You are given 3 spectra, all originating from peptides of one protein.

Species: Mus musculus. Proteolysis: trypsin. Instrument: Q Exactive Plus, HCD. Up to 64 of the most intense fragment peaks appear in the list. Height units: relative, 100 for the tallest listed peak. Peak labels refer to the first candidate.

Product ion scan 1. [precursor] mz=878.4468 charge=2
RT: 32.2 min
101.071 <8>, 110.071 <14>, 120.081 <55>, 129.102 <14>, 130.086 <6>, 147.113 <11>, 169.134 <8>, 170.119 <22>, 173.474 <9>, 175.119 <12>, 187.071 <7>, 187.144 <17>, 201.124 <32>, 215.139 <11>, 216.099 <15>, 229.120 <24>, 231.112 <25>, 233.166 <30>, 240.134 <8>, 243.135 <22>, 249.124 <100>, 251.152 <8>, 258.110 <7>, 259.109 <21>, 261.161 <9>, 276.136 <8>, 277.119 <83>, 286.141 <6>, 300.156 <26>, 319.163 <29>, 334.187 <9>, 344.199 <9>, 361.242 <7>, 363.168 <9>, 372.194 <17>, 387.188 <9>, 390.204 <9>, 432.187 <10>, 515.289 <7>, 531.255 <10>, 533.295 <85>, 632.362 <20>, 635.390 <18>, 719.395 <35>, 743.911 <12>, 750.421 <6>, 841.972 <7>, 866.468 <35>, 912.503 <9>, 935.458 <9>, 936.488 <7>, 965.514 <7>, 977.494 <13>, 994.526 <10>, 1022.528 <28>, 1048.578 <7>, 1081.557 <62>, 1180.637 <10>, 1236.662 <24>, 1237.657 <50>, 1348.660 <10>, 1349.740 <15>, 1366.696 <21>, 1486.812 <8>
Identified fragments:
249.124	a2
533.295	y4
277.119	b2
1081.557	y9
120.081	F immonium
1237.657	y11
866.468	y7
719.395	y6
233.166	int(FI-CO)
319.163	y3
300.156	int(IEG)
243.135	int(IE)
1366.696	y12
259.109	b2-H2O
632.362	y5
372.194	b3-H2O
216.099	int(SQ)
129.102	y1-H2O
977.494	y8-NH3
147.113	y1
215.139	int(IE-CO)
1180.637	y10
1348.660	y12-H2O
994.526	y8
390.204	b3
363.168	int(SQF)
261.161	int(FI)
387.188	int(K(hib)GD)
276.136	int(QF)
101.071	Q immonium
187.071	int(EG)
515.289	y4-H2O
286.141	int(EGV)
130.086	y1-NH3
Potential peptides:
#1 EFIEGVSQFSVK(hib)GDK | 90%

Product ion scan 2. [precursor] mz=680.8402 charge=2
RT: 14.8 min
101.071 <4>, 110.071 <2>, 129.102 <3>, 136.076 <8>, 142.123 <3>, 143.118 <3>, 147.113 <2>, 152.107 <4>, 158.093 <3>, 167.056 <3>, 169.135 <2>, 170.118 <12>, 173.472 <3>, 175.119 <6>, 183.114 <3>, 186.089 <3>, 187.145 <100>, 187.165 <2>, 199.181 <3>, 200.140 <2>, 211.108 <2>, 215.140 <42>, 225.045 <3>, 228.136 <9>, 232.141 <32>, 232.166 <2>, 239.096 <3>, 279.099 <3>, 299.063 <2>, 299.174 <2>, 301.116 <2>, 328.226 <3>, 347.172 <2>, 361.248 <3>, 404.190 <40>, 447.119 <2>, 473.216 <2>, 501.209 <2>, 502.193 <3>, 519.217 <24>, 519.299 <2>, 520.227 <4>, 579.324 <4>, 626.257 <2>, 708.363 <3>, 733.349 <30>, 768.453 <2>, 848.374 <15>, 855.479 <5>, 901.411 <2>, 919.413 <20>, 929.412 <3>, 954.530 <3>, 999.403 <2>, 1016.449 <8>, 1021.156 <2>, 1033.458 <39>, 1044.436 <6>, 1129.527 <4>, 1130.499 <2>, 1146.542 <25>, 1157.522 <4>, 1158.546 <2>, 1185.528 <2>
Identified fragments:
187.145	a2
215.140	b2
404.190	y4
1033.458	y9
232.141	y2
733.349	y6
1146.542	y10
519.217	y5
919.413	y8
848.374	y7
228.136	int(IN)
175.119	y1
328.226	b3
502.193	y5-NH3
186.089	int(NA)
158.093	y1-NH3
200.140	int(IN-CO)
501.209	y5-H2O
299.174	int(INA)
347.172	y3
901.411	y8-H2O
301.116	int(NAD)
Potential peptides:
#1 TIINADK(hib)DGDGR | 90%

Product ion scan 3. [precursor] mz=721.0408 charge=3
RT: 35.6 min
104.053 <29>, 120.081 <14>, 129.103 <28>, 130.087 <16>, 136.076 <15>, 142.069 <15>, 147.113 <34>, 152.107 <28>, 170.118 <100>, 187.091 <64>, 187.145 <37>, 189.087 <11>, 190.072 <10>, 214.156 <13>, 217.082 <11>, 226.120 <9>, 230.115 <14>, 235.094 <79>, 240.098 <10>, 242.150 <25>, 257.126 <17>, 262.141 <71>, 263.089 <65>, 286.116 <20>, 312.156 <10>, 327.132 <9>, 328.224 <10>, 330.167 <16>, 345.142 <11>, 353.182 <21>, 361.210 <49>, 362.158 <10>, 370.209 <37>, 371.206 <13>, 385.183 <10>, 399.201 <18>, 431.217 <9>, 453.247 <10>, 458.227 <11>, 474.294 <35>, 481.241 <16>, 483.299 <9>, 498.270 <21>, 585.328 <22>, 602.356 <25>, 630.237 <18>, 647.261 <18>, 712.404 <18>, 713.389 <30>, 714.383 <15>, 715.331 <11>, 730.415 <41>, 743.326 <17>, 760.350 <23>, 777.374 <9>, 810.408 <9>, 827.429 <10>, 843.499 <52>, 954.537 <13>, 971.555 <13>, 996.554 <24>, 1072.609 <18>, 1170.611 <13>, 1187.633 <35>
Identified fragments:
235.094	a2
262.141	y2
263.089	b2
843.499	y7
361.210	y3
730.415	y6
370.209	int(QLQ)
474.294	y4
1187.633	y10
147.113	y1
713.389	y6-NH3
104.053	M immonium
129.103	y1-H2O
602.356	y5
242.150	int(QL)
760.350	b7
585.328	y5-NH3
498.270	int(QLQQ)
286.116	int(GNN)
399.201	int(GNNL)
630.237	b6-NH3
1072.609	y9
647.261	b6
712.404	y6-H2O
743.326	b7-NH3
257.126	int(QQ)
330.167	int(K(hib)D)
130.087	y1-NH3
230.115	int(TQ)
954.537	y8-NH3
214.156	int(QL-CO)
971.555	y8
1170.611	y10-NH3
458.227	int(DTQL)
189.087	int(DT-CO)
345.142	int(DTQ)
217.082	int(DT)
385.183	int(VGNN)
362.158	b3
328.224	int(LK(hib))
327.132	int(DTQ-H2O)
431.217	int(K(hib)DT)
Potential peptides:
#1 MMVGNNLK(hib)DTQLQQIVDK | 90%

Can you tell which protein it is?
Calcineurin subunit B type 1 (Ppp3r1, Q63810).

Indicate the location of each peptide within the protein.
EFIEGVSQFSVKGDK (74-88), MMVGNNLKDTQLQQIVDK (118-135), TIINADKDGDGR (136-147).

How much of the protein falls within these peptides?
Coverage = 45/170 residues = 26%.